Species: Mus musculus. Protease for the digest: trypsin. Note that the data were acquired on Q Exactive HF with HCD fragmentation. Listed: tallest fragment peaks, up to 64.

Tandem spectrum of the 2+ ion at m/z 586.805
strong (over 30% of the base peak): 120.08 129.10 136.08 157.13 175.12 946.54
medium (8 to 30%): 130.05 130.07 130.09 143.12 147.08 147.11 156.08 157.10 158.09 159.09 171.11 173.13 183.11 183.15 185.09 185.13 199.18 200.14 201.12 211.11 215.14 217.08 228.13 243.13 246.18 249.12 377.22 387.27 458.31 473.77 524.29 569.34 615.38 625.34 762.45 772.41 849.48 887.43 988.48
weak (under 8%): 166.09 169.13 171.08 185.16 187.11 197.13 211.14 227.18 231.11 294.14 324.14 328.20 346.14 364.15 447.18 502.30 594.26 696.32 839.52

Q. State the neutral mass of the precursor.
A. M = (m/z − 1.00728) × 2 = 1171.595 Da.

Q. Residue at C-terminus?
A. K = lysine.

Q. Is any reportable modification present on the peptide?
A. No, none to report.

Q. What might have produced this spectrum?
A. ALTDFTFMVK
Posterior probability: 99%

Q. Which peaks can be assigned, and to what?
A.
* 147.11 = y1
* 246.18 = y2
* 377.22 = y3
* 524.29 = y4
* 625.34 = y5
* 772.41 = y6
* 887.43 = y7
* 988.48 = y8
* 185.13 = b2
* 129.10 = y1-H2O
* 130.09 = y1-NH3
* 157.13 = a2
* 346.14 = int. TDF-H2O
* 364.15 = int. TDF
* 120.08 = F immonium

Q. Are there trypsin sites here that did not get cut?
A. Count: 0.

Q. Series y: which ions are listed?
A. y1, y2, y3, y4, y5, y6, y7 and y8.